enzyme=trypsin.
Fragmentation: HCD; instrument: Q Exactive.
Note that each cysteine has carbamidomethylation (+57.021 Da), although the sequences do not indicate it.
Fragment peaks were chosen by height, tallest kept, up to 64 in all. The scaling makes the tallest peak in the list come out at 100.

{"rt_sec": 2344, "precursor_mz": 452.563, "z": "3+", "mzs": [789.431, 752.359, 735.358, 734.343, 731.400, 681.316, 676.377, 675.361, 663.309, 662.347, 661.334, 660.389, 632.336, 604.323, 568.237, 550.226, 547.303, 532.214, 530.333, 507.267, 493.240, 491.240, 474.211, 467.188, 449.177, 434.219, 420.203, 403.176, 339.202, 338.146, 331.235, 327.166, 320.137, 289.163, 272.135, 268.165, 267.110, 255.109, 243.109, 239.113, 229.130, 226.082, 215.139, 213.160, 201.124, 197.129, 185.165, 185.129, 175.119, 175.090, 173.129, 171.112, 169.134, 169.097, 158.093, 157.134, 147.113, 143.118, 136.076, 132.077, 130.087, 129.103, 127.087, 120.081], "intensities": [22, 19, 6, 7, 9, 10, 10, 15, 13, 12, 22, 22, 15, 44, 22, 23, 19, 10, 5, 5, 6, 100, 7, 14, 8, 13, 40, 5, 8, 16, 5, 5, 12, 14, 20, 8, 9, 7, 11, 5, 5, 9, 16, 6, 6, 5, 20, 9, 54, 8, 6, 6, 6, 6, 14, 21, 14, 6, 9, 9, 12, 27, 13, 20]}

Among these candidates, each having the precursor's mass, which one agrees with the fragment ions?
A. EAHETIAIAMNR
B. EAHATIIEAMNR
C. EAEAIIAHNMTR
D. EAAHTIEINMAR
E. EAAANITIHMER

A
How many b and y ions match? 11 for A, 5 for B, 1 for C, 4 for D and 2 for E.

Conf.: firm, 99%
Ions assigned: y1 +R = 175.119 | y2 +N = 289.163 | y3 +M = 420.203 | y4 +A = 491.240 | y5 +I = 604.323 | y6 +A = 675.361 | b3 +EAH = 338.146 | b4 +E = 467.188 | b5 +T = 568.237 | b6 +I = 681.316 | b7 +A = 752.359 | y1-NH3 = 158.093 | y2-NH3 = 272.135 | y3-NH3 = 403.176 | y4-NH3 = 474.211 | b3-H2O = 320.137 | b4-H2O = 449.177 | b5-H2O = 550.226 | b6-H2O = 663.309 | b7-H2O = 734.343 | int. IA-CO = 157.134 | int. IA = 185.129 | int. TI-H2O = 197.129 | int. TI = 215.139 | int. HE-CO = 239.113 | int. HE = 267.110